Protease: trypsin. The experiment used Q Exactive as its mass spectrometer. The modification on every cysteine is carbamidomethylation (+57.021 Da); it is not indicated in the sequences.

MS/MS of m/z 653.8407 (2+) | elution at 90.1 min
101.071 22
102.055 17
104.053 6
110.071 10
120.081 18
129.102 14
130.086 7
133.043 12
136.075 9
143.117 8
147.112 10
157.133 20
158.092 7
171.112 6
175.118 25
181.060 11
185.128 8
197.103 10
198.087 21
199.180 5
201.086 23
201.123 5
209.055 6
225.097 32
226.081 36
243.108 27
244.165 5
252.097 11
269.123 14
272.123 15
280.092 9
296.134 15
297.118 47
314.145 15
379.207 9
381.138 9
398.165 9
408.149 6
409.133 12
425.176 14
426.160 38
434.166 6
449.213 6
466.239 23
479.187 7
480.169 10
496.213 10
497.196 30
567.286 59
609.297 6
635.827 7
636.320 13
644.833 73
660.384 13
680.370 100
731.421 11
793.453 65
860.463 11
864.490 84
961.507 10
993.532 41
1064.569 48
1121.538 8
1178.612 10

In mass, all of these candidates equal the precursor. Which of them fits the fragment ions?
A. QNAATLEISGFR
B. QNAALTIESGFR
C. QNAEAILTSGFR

Selected: C, QNAEAILTSGFR.

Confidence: 99%
Assignments: y_6 (680.370), y_8 (864.490), prec-H2O 2+ (644.833), y_7 (793.453), y_5 (567.286), y_10 (1064.569), b_3-NH3 (297.118), y_9 (993.532), b_4-NH3 (426.160), b_2-NH3 (226.081), b_2-H2O (225.097), b_5-NH3 (497.196), b_2 (243.108), y_1 (175.118), int(AE) (201.086), y_4 (466.239), a_1 (101.071), int(AI-CO) (157.133), imm(F) (120.081), imm(E) (102.055), b_3 (314.145), b_3-H2O (296.134), int(AEA) (272.123), b_4-H2O (425.176), y_11 (1178.612), b_5-H2O (496.213), y_3 (379.207), int(AI) (185.128), y_1-NH3 (158.092), b_6-H2O (609.297), y_4-NH3 (449.213)